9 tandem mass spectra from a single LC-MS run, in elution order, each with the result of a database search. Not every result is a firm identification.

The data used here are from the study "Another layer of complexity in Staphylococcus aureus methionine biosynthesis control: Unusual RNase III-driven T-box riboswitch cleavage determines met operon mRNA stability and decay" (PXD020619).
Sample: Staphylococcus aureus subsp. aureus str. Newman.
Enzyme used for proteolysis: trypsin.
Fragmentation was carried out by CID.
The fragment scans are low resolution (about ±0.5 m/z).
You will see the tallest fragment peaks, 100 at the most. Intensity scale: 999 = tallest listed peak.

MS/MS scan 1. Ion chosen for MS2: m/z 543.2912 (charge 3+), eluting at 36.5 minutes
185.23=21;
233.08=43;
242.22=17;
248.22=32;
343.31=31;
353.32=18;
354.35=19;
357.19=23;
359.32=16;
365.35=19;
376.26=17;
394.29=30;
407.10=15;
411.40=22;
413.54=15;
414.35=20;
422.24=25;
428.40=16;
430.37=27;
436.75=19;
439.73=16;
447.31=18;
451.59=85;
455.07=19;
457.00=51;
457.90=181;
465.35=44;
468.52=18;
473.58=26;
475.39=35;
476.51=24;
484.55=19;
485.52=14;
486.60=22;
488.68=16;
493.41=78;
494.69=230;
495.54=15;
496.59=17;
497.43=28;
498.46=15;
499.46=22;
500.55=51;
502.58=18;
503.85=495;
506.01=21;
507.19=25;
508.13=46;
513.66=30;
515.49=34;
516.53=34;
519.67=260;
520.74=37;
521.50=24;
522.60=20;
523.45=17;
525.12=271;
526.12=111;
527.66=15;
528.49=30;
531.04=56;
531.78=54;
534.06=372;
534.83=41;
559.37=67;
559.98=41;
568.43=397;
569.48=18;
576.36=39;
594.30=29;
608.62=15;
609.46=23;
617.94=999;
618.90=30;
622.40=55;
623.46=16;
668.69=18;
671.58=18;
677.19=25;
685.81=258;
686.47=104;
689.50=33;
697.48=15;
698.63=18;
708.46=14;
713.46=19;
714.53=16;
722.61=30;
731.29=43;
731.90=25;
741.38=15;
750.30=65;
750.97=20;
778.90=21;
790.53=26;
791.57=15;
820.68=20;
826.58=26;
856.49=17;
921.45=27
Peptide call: AGEK[Label:13C(6)15N(2)]VEPAMIENR[Label:13C(6)15N(4)]R[Label:13C(6)15N(4)]
Estimated confidence: 99%
Explained peaks: y1 at 185.23; y3 at 465.35; y8 2+ at 503.85; y9 2+ at 568.43; y10 2+ at 617.94; y11 2+ at 685.81; y11 3+ at 457.90; y13 3+ at 519.67; b4 at 394.29; b5 at 493.41; b6 at 622.40; b8 at 790.53; b9 at 921.45; y4-H2O at 576.36; y5-H2O at 689.50; y8-H2O 2+ or y12-H2O 3+ at 494.69; b6 13C at 623.46; b8 13C at 791.57

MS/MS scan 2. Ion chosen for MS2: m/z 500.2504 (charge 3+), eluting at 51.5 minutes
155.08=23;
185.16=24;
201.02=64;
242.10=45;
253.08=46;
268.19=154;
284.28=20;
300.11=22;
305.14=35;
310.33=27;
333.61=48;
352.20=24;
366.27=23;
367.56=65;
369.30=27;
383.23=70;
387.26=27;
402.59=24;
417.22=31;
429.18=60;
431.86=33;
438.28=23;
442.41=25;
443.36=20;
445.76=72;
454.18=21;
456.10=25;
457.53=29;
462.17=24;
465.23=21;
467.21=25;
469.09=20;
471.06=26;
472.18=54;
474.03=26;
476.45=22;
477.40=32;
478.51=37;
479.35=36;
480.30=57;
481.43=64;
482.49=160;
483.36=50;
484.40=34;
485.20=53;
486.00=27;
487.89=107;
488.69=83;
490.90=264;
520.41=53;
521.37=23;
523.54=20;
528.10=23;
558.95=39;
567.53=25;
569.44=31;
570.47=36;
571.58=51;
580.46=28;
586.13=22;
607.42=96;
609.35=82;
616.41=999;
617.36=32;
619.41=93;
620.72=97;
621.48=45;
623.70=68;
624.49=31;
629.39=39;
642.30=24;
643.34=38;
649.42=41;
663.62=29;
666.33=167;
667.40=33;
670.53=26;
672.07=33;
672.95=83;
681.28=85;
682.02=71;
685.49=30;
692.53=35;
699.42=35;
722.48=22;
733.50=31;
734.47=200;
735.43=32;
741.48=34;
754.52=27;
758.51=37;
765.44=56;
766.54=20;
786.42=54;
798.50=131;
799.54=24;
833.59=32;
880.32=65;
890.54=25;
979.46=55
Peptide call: HDINEGVDVHDLK[Label:13C(6)15N(2)]
Estimated confidence: 99%
Explained peaks: y1 at 155.08; y2 at 268.19; y4 at 520.41; y5 at 619.41; y6 at 734.47; y7 at 833.59; y8 at 890.54; y12 2+ at 681.28; b2 at 253.08; b4 at 480.30; b5 at 609.35; b6 at 666.33; b7 at 765.44; b8 at 880.32; b9 at 979.46; b11 2+ at 616.41; b12 2+ at 672.95; b11-H2O 2+ at 607.42; y4 13C at 521.37; b6 13C at 667.40; y6 13C at 735.43; b7 13C at 766.54

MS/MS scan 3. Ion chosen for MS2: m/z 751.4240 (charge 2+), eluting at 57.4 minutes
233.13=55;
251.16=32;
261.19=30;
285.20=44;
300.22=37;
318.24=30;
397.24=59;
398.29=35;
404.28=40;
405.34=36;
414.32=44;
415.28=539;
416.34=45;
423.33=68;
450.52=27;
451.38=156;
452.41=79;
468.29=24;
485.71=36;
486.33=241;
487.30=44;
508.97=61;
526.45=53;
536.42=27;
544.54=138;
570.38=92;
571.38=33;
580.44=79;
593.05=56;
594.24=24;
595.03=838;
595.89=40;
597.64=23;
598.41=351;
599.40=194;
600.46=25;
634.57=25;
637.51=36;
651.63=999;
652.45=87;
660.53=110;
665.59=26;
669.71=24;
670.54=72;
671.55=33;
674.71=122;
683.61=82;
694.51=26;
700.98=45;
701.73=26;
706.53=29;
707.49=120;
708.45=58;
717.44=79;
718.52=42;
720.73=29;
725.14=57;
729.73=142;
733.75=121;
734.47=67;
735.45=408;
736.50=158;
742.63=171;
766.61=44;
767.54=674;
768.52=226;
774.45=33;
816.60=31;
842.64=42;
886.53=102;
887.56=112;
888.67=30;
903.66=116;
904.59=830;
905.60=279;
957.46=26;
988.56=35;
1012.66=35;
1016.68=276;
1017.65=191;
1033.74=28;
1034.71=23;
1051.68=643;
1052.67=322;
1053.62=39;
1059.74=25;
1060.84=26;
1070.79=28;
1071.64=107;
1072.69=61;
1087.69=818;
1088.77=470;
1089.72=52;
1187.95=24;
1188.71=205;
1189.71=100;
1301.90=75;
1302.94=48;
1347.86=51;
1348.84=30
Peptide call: TVLHFHPALAPYK[Label:13C(6)15N(2)]
Estimated confidence: 99%
Explained peaks: y2 at 318.24; y3 at 415.28; y4 at 486.33; y5 at 599.40; y6 at 670.54; y7 at 767.54; y8 at 904.59; y9 at 1051.68; y10 at 1188.71; y10 2+ at 595.03; y11 2+ at 651.63; y12 2+ at 700.98; b4 at 451.38; b5 at 598.41; b6 at 735.45; b8 at 903.66; b9 at 1016.68; b10 at 1087.69; b10 2+ at 544.54; b12 at 1347.86; b12 2+ at 674.71; y2-H2O at 300.22; y8-NH3 at 887.56; b5-H2O at 580.44; b6-H2O at 717.44; a4 at 423.33; a5 at 570.38; a6 at 707.49; y8-H2O or b8-NH3 at 886.53; precursor-H2O 2+ at 742.63; y3 13C at 416.34; y4 13C at 487.30; y5 13C at 600.46; y6 13C at 671.55; b6-H2O 13C at 718.52; b6 13C at 736.50; y7 13C at 768.52; y8-NH3 13C at 888.67; y8 13C at 905.60; b9 13C at 1017.65; y9 13C at 1052.67; b10 13C at 1088.77; y10 13C at 1189.71; b12 13C at 1348.84

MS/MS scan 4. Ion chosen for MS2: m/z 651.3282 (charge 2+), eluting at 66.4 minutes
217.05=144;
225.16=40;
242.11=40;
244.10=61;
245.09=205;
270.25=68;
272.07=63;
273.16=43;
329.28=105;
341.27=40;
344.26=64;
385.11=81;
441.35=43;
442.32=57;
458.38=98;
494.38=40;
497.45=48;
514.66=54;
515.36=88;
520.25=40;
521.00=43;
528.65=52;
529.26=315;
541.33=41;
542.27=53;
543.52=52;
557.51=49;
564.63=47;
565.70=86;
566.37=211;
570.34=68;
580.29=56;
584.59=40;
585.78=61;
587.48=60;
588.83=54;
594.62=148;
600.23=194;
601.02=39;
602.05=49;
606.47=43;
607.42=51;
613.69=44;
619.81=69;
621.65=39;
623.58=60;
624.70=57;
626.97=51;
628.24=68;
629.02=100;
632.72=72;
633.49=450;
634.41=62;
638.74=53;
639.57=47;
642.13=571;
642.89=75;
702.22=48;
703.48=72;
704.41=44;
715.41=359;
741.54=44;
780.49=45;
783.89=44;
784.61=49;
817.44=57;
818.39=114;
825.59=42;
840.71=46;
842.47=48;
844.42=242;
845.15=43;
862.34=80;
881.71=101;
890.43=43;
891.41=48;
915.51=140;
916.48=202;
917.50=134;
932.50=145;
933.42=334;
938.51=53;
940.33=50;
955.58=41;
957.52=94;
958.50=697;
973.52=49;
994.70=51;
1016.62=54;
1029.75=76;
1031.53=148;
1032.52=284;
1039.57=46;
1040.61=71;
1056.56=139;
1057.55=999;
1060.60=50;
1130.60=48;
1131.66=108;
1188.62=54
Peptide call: LMVNEDGTLSSK[Label:13C(6)15N(2)]
Estimated confidence: 99%
Explained peaks: y2 at 242.11; y3 at 329.28; y4 at 442.32; y6 at 600.23; y7 at 715.41; y8 at 844.42; y9 at 958.50; y10 at 1057.55; y10 2+ at 529.26; y11 at 1188.62; b2 at 245.09; b3 at 344.26; b4 at 458.38; b9 at 973.52; b10 at 1060.60; y2-NH3 at 225.16; y10-H2O at 1039.57; b5-NH3 at 570.34; b8-H2O at 842.47; b9-H2O at 955.58; b11-NH3 at 1130.60; a2 at 217.05; a10 at 1032.52; precursor-H2O 2+ at 642.13

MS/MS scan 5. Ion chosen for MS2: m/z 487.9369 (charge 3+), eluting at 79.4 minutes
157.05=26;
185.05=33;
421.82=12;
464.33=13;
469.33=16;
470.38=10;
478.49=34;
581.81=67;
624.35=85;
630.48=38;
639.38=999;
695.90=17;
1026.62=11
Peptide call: AIDGQITNFHLPK[Label:13C(6)15N(2)]
Estimated confidence: 90%
Explained peaks: y10 2+ at 581.81; y11 2+ at 639.38; b2 at 185.05; y11-H2O 2+ at 630.48; a2 at 157.05

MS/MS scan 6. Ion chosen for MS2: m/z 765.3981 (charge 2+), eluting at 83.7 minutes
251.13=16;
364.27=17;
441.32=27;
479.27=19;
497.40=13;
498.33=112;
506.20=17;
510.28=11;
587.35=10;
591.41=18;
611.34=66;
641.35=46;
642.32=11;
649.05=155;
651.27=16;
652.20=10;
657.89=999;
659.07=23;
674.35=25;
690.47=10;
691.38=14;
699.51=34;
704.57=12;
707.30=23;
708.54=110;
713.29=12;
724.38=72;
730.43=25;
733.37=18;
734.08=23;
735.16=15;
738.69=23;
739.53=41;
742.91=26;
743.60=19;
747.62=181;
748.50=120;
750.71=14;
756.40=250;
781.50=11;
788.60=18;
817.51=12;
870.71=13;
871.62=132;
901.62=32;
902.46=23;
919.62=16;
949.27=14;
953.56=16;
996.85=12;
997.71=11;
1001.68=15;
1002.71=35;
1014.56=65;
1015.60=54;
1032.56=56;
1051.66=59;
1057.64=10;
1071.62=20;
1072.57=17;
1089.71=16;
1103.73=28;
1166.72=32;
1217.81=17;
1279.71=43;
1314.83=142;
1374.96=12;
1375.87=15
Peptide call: NTPNTMFLIGSAQK[Label:13C(6)15N(2)]
Estimated confidence: 99%
Explained peaks: y4 at 441.32; y5 at 498.33; y6 at 611.34; y7 at 724.38; y8 at 871.62; y9 at 1002.71; y10 at 1103.73; y12 at 1314.83; y12 2+ at 657.89; y13 2+ at 708.54; b9 at 1032.56; y12-H2O 2+ at 649.05; y13-H2O 2+ at 699.51; b6-H2O at 641.35; b8-H2O at 901.62; b9-H2O at 1014.56; b10-H2O at 1071.62; precursor-H2O 2+ at 756.40

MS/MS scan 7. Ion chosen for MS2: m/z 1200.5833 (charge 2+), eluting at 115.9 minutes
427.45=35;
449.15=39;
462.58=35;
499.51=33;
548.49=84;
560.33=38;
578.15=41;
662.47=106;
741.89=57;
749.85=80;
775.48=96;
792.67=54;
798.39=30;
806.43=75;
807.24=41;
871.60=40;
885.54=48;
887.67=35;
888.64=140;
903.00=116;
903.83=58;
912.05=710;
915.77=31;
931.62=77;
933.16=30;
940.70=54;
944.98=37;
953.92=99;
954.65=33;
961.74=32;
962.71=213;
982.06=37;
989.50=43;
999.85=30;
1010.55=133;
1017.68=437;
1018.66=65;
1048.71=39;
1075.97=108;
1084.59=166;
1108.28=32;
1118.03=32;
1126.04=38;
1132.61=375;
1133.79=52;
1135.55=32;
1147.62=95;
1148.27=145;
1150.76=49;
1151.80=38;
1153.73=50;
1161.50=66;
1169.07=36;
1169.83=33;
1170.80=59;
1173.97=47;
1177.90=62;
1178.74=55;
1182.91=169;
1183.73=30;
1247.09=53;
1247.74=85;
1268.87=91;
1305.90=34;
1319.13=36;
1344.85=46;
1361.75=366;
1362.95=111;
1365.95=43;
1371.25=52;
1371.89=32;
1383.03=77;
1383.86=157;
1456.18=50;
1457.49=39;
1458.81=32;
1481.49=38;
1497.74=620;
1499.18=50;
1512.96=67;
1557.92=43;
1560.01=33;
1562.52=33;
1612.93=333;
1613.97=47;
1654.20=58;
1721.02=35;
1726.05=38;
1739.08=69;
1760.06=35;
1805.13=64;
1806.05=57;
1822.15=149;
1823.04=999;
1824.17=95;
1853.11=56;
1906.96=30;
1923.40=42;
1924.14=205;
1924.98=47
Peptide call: MTMITPIDK[Label:13C(6)15N(2)]NDDELLNSFER[Label:13C(6)15N(4)]
Estimated confidence: 99%
Explained peaks: y4 at 548.49; y5 at 662.47; y6 at 775.48; y7 at 888.64; y8 at 1017.68; y9 at 1132.61; y10 at 1247.74; y11 at 1361.75; y12 at 1497.74; y13 at 1612.93; y14 at 1726.05; y15 at 1823.04; y15 2+ at 912.05; y16 at 1924.14; y16 2+ at 962.71; y18 2+ at 1084.59; b10 at 1153.73; b11 at 1268.87; b12 at 1383.86; b13 at 1512.96; b15 at 1739.08; b16 at 1853.11; y7-NH3 at 871.60; y15-H2O at 1805.13; y15-H2O 2+ at 903.00; y16-NH3 at 1906.96; y18-H2O 2+ at 1075.97; b5-H2O at 560.33; b8-H2O at 885.54; b15-H2O at 1721.02; y8 13C at 1018.66; y9 13C at 1133.79; y13 13C at 1613.97; y15 13C at 1824.17; y16 13C at 1924.98

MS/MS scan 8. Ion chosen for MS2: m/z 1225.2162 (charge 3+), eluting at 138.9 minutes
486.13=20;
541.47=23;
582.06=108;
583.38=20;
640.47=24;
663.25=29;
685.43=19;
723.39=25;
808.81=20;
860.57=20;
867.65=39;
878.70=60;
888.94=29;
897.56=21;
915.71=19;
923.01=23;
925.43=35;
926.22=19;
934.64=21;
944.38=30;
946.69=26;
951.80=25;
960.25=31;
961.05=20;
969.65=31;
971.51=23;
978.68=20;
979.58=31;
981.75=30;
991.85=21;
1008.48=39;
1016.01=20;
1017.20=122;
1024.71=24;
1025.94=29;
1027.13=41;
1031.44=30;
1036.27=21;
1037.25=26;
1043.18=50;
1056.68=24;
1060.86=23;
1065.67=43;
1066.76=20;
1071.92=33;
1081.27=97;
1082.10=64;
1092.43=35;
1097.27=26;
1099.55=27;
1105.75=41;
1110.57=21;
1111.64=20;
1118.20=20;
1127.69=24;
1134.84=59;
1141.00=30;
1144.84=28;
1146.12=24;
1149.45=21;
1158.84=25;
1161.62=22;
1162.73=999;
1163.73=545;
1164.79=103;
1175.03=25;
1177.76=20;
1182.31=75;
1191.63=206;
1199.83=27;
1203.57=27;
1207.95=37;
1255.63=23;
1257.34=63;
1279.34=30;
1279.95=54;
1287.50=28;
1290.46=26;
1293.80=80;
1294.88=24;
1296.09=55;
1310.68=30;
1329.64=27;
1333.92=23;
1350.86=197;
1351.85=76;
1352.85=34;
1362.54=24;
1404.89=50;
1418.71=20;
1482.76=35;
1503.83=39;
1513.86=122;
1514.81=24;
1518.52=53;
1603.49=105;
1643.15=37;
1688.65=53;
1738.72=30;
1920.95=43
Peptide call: AQGNDEAHEMDEDYIEALEYGMPPTGGLGIGIDR[Label:13C(6)15N(4)]
Estimated confidence: 90%
Explained peaks: y5 at 583.38; y6 at 640.47; y9 at 867.65; y11 at 1065.67; y12 at 1162.73; y12 2+ at 582.06; y13 at 1293.80; y14 at 1350.86; y15 at 1513.86; y17 2+ at 878.70; b19 2+ at 1081.27; y11 13C at 1066.76; y12 13C at 1163.73; y13 13C at 1294.88; y14 13C at 1351.85; y15 13C at 1514.81

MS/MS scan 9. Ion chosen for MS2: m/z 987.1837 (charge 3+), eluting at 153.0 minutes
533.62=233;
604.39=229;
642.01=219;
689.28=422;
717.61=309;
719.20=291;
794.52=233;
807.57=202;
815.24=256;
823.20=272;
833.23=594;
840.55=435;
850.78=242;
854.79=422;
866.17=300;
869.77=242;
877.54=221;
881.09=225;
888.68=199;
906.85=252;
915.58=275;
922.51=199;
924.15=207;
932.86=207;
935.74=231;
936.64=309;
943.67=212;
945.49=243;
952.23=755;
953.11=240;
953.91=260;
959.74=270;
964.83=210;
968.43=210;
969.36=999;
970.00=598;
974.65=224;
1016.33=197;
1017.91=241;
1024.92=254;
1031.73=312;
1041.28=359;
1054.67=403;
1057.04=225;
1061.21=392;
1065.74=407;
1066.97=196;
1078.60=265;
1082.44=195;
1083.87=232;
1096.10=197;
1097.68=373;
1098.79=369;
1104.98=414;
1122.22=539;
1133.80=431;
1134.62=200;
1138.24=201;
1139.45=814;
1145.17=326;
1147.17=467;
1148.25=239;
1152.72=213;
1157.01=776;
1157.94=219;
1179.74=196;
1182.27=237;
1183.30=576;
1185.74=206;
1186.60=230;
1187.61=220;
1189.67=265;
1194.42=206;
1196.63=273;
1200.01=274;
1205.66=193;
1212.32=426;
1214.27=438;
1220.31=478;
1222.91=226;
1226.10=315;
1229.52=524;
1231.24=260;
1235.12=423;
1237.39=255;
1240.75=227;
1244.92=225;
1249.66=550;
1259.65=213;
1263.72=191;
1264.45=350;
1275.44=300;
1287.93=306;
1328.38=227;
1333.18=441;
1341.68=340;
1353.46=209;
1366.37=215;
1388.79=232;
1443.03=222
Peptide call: ILATDVLNLTQLFENEGEEILAFSNR[Label:13C(6)15N(4)]
Estimated confidence: 75%
Explained peaks: y5 at 604.39; y6 at 717.61; y12 at 1388.79; y14 2+ at 833.23; b8 at 840.55; b10 at 1054.67; b17 2+ at 936.64; b19 2+ at 1065.74; b20 2+ at 1122.22; b22 2+ at 1214.27; b23 2+ at 1287.93